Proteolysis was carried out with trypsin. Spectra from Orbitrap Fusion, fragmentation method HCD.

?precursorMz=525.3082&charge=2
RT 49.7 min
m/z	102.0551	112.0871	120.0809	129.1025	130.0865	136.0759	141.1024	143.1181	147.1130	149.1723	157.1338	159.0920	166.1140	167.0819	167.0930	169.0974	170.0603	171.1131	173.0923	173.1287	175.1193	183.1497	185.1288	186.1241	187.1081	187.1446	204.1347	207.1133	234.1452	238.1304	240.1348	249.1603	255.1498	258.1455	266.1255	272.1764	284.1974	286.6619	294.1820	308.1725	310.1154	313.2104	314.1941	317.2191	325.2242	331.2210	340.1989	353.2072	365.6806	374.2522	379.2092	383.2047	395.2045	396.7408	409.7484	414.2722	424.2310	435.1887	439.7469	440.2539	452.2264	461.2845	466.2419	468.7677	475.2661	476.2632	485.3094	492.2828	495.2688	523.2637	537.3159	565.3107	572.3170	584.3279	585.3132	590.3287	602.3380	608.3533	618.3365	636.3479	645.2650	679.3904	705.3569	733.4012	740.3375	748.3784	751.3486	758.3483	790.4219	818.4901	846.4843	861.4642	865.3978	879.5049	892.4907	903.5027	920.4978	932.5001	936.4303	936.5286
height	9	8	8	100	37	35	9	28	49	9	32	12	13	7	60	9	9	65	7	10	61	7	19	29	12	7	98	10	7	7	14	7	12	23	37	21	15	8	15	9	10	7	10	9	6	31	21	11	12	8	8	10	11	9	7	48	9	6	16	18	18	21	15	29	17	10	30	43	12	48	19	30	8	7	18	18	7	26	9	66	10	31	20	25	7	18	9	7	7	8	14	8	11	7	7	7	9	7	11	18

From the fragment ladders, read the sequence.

Precursor m/z = 525.3082, charge = 2+, neutral mass = 1048.602 Da.

y series from the C-terminal end, starting value H2O + H+ (19.018):
y1 147.1130: +128.0952 = K
y2 204.1347: +57.0217 = G
y3 317.2191: +113.0844 = L/I
y4 414.2722: +97.0531 = P
y5 485.3094: +71.0372 = A
y6 679.3904: +194.0810 = H(+57.02)
y8 879.5049: +200.1145 = perhaps L/I + S, or T + V (order unknown)
y9 936.5286: +57.0237 = G
Remaining mass between the last y ion and MH+: 113.08 = L/I

b ions in order from the N-terminus, measured from a proton (1.007):
b2 171.1131: +170.1058 = perhaps A + V, or G + L/I (order unknown)
b3 258.1455: +87.0324 = S
b 565.3107: +307.1652 = a gap of unknown composition
b 636.3479: +71.0372 = A
b 733.4012: +97.0533 = P
b 846.4843: +113.0831 = L/I
b 903.5027: +57.0184 = G
Mass difference, last b ion to MH+ minus H2O: 128.10 = K

Across the two ladders, b 258.1455 to the complement of y 679.3904: 113.08 = L/I

The matching peptide is LGSIH[Carbamidomethyl]APIGK; 1048.603 Da is its calculated mass. The mass differences alone cannot distinguish L from I.

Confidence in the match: strong, 90%
Fragment assignments: 147.1130: y1+, 204.1347: y2+, 317.2191: y3+, 414.2722: y4+, 485.3094: y5+, 679.3904: y6+, 340.1989: y6++, 396.7408: y7++, 879.5049: y8+, 440.2539: y8++, 936.5286: y9+, 468.7677: y9++, 171.1131: b2+, 258.1455: b3+, 565.3107: b5+, 636.3479: b6+, 733.4012: b7+, 846.4843: b8+, 903.5027: b9+, 129.1025: y1-H2O+, 130.0865: y1-NH3+, 186.1241: y2-H2O+, 187.1081: y2-NH3+, 240.1348: b3-H2O+, 618.3365: b6-H2O+, 143.1181: a2+, 537.3159: a5+, 608.3533: a6+, 818.4901: a8+, 379.2092: int. IH[Carbamidomethyl]A, 395.2045: int. SIH[Carbamidomethyl], 452.2264: int. GSIH[Carbamidomethyl], 466.2419: int. SIH[Carbamidomethyl]A, 476.2632: int. IH[Carbamidomethyl]AP